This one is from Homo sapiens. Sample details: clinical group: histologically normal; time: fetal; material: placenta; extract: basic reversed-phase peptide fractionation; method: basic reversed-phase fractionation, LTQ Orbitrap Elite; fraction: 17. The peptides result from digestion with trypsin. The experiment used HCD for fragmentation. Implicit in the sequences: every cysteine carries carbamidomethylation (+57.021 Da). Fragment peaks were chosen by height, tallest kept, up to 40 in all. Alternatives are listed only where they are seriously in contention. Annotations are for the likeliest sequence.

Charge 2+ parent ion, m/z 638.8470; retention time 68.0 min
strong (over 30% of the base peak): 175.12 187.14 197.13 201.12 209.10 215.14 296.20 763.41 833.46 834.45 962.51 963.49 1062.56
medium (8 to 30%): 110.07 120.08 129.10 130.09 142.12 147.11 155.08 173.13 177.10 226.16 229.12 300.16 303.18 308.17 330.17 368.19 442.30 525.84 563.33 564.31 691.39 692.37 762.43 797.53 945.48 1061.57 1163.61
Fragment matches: 175.12 [y1 +R]; 303.18 [y2 +Q]; 563.33 [y4 +FI]; 692.37 [y5 +Q[Deamidated]]; 763.41 [y6 +A]; 834.45 [y7 +A]; 963.49 [y8 +E]; 1062.56 [y9 +V]; 1163.61 [y10 +T]; 215.14 [b2 +LT]; 945.48 [y8-H2O]; 197.13 [b2-H2O]; 296.20 [b3-H2O]; 187.14 [a2]; 173.13 [int. TV-CO]; 201.12 [int. TV]; 229.12 [int. VE]; 300.16 [int. VEA]; 330.17 [int. TVE]; 120.08 [immonium F]
Leading candidate: LTVEAAQ[Deamidated]FIQR, probability 98%
Modifications: deamidation on Q7 | Molecular formula: C57H93N15O18 | Error: -2.2 ppm | Bond coverage: 9 of 10 | Protein: Steryl-sulfatase (STS, P08842) | Taxon: Homo sapiens | Observed mass: 1275.679 Da